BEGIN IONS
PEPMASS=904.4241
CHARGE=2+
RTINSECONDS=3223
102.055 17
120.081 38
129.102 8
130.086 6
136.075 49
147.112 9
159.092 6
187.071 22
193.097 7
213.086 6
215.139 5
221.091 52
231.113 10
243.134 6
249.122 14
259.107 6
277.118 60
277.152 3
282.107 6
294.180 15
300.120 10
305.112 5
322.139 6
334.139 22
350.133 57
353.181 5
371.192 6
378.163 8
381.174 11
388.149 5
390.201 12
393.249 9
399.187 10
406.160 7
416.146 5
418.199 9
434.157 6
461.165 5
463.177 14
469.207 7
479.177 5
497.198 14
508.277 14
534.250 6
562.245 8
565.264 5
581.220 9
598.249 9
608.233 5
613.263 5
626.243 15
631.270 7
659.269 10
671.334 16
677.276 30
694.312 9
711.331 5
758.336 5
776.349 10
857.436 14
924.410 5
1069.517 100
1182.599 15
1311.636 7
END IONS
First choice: YGEFEIPDSVYDVFK
How sure: 99%
Lower-ranked matches: none
Precursor error: -0.9 ppm
Share of listed intensity explained: 83%
Order not shown by the fragments: Y1-G2, P7-D8, S9-V10
Peaks accounted for: 102.055: immonium E, 120.081: immonium F, 129.102: y1-H2O, 130.086: y1-NH3, 136.075: immonium Y, 147.112: y1, 187.071: internal GE, 193.097: a2, 213.086: internal PD, 215.139: internal EI-CO, 221.091: b2, 243.134: internal EI, 249.122: internal EF-CO, 259.107: internal EF-H2O, 277.118: internal EF, 277.152: y2-NH3, 282.107: internal PDS-H2O, 294.180: y2, 300.120: internal PDS, 322.139: a3, 334.139: internal GEF, 350.133: b3, 378.163: internal VYD, 388.149: internal EFE-H2O, 390.201: internal FEI, 393.249: y3, 399.187: internal PDSV, 406.160: internal EFE, 463.177: internal GEFE, 469.207: a4, 497.198: b4, 508.277: y4, 562.245: internal PDSVY, 598.249: a5, 608.233: b5-H2O, 626.243: b5, 671.334: y5, 677.276: internal PDSVYD, 857.436: y7, 1069.517: y9, 1182.599: y10, 1311.636: y11

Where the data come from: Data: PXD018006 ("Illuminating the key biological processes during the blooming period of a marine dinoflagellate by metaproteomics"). The sample originates from Prorocentrum donghaiense. Conditions of this sample: material: cells (field phytoplankton); setting: coastal sea, dinoflagellate bloom area; extract: tryptic peptides, high-pH reversed-phase fraction. Digestion protease: trypsin. Tandem mass spectra were obtained on Q Exactive HF by means of HCD fragmentation.